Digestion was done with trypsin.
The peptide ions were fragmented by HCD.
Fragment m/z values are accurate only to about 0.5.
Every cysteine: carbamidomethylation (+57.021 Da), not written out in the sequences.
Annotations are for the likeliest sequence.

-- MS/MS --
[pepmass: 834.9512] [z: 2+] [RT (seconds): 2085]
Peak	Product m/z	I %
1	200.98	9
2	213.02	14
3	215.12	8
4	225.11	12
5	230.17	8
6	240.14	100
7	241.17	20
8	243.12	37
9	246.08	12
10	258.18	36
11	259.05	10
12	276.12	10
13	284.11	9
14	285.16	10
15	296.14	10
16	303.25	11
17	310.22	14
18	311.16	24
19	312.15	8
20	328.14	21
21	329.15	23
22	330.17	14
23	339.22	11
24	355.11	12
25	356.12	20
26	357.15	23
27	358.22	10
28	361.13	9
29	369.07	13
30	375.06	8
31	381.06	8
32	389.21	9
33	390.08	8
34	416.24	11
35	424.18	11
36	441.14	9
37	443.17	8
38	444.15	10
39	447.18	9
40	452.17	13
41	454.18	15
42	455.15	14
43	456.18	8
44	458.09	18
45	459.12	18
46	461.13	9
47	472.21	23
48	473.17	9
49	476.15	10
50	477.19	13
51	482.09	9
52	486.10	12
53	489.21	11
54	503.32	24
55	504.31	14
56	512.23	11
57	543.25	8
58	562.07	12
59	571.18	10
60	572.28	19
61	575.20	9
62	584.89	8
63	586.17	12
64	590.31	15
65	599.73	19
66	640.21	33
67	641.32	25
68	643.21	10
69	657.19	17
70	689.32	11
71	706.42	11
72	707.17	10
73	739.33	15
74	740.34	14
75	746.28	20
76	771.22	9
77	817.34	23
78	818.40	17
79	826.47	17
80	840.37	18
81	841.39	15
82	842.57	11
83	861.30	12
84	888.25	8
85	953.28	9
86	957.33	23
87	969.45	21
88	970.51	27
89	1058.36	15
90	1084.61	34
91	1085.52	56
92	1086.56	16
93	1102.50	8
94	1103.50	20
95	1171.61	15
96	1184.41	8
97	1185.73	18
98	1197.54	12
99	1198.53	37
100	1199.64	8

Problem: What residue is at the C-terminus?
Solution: Lysine, K.

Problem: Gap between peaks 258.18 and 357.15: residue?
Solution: A gap of 98.97 fits valine (V), residue mass 99.07.

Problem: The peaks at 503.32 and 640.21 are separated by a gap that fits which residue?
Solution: The gap amounts to 136.89; the matching residue is histidine (H) at residue mass 137.06.

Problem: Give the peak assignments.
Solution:
y2 +RK	303.25
y3 +I	416.24
y4 +S	503.32
y5 +H	640.21
y6 +V	739.33
y7 +T	840.37
y8 +E	969.45
y9 +D	1084.61
y10 +I	1197.54
b3 +GSI	258.18
b4 +V	357.15
b5 +D	472.21
y2-H2O	285.16
b3-H2O	240.14
b4-H2O	339.22
b5-H2O	454.18
a3	230.17
a4	329.15
a5	444.15
b5 M+1	473.17

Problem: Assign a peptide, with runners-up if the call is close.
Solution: GSIVDIDETVHSIRK, probability 99%

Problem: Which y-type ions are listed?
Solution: y2, y3, y4, y5, y6, y7, y8, y9 and y10.

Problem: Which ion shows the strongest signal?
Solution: m/z 240.14 is b3-H2O: the first 3 residues (GSI), charge 1+ after loss of water.

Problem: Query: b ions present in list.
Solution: b3, b4 and b5.